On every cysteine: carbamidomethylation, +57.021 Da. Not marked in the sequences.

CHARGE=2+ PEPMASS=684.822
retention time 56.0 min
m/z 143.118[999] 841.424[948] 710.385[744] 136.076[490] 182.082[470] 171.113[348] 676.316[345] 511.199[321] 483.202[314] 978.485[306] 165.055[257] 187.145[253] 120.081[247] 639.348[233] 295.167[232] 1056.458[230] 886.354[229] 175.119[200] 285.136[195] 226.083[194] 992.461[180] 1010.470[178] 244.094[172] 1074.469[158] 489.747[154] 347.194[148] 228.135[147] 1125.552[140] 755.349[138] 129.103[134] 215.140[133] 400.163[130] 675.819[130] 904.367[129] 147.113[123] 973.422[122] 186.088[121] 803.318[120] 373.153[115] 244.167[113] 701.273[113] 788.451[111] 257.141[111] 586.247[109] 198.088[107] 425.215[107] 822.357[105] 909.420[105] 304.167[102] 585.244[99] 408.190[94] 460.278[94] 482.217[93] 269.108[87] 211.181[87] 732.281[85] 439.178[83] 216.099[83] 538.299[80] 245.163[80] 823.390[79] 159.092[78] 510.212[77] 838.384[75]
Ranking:
1. QDFHMATLYSR [confident, 99%]
Molecular formula: C60H89N17O18S | Theoretical neutral mass: 1367.6292 Da | Bond coverage: 8 of 10 | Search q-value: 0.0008 | Source protein: Prostaglandin-H2 D-isomerase (PTGDS, A0A6J2EY39) | Location: 141-151 | Protein's organism: Zalophus californianus | Precursor neutral mass: 1367.629 Da | Termini: one end was not made by the enzyme | Residues whose order the peaks leave open: Q1-D2, Y9-S10
Matched peaks: 120.081 is Imm-F, 136.076 is Imm-Y, 175.119 is y_1, 187.145 is int(TL-CO), 215.140 is int(TL), 216.099 is a_2, 226.083 is b_2-H2O, 244.094 is b_2, 257.141 is int(FH-CO), 269.108 is int(HM), 285.136 is int(FH), 373.153 is b_3-H2O, 400.163 is int(DFH), 408.190 is y_3-NH3, 425.215 is y_3, 489.747 is y_8++, 510.212 is b_4-H2O, 511.199 is b_4-NH3, 538.299 is y_4, 639.348 is y_5, 675.819 is precursor-H2O++, 676.316 is precursor-NH3++, 710.385 is y_6, 841.424 is y_7, 978.485 is y_8, 1125.552 is y_9

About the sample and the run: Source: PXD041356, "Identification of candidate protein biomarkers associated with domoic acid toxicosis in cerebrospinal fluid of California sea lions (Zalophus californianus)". The sample under study is from Zalophus californianus. The protein sample was treated with trypsin for digestion. MS instrument: Orbitrap Fusion Lumos.